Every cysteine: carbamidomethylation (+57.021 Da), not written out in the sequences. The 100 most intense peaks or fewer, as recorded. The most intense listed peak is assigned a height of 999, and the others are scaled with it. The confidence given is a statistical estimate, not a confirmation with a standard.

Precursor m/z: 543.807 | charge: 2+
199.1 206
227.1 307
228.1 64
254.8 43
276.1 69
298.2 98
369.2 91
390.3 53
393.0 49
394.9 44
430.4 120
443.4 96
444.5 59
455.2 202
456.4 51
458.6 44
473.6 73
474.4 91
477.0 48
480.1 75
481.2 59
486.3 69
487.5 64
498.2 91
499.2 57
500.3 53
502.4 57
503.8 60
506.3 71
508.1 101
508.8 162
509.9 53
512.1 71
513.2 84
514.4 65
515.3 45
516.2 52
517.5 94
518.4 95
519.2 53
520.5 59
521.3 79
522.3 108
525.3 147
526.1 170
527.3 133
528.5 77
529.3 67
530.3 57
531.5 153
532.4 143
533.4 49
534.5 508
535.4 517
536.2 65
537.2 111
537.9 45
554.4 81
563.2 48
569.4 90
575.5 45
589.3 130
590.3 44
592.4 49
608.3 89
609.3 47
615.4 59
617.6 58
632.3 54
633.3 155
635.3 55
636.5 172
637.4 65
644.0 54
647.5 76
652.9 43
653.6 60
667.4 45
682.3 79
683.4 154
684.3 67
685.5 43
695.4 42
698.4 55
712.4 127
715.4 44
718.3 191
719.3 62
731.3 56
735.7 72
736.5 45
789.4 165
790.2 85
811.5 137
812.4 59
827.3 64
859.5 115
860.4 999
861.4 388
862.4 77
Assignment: LLAAEAEELK
Estimated confidence: strong
Lower-ranked matches: none
Chemical formula: C48H83N11O17; Calculated monoisotopic mass: 1085.5968 Da; Explained intensity: 34%; Bond coverage: 7 of 9
Ions assigned:
| m/z | ion |
|---|---|
| 860.4 | y8 |
| 534.5 | parent-H2O²⁺ |
| 861.4 | y8 M+1 |
| 227.1 | b2 |
| 199.1 | a2 |
| 718.3 | y6 |
| 789.4 | y7 |
| 589.3 | y5 |
| 298.2 | b3 |
| 498.2 | b5 |
| 369.2 | b4 |
| 569.4 | b6 |
| 790.2 | y7 M+1 |
| 827.3 | b8 |
| 719.3 | y6 M+1 |
| 698.4 | b7 |
| 590.3 | y5 M+1 |

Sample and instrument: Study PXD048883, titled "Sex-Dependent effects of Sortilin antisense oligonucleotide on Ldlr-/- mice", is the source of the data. Sample organism: Mus musculus. Digestion of the proteins employed trypsin. Precursors were fragmented using CID; instrument: Orbitrap Fusion Lumos. Expect fragment mass errors of up to 0.5 m/z.